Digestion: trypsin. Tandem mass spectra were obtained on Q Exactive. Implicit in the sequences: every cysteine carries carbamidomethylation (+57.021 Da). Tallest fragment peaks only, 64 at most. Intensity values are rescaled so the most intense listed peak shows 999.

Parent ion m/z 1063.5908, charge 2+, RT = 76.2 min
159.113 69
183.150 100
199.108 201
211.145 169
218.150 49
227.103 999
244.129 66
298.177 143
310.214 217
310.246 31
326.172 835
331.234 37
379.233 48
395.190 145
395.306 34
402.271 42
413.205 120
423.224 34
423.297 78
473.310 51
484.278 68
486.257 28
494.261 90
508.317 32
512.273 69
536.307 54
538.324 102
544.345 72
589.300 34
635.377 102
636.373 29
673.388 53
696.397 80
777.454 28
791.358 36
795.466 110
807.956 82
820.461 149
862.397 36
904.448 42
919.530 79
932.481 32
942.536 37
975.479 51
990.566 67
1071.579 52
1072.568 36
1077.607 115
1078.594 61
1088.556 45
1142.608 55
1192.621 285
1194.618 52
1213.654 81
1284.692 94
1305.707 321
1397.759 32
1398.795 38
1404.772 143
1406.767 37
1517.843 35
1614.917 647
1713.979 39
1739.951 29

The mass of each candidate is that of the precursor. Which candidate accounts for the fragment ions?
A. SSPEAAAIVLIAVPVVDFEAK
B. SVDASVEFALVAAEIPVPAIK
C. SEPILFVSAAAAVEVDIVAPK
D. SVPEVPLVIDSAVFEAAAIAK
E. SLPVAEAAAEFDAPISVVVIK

Candidate D. b and y ion matches: 2 for A, 1 for B, 0 for C, 19 for D and 1 for E.

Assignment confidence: confident
What each peak is: 159.11 is a2; 218.15 is y2; 310.21 is internal-VPL; 326.17 is internal-VPE; 331.23 is y3; 395.19 is b4-H2O; 402.27 is y4; 413.21 is b4; 423.22 is internal-PEVP; 423.30 is internal-PLVI; 473.31 is y5; 484.28 is a5; 494.26 is b5-H2O; 512.27 is b5; 536.31 is internal-PEVPL; 538.32 is internal-PLVID; 544.35 is y6; 635.38 is internal-PEVPLV; 673.39 is y7; 807.96 is y16++; 820.46 is y8; 919.53 is y9; 990.57 is y10; 1077.61 is y11; 1192.62 is y12; 1305.71 is y13; 1404.77 is y14; 1517.84 is y15; 1614.92 is y16; 1713.98 is y17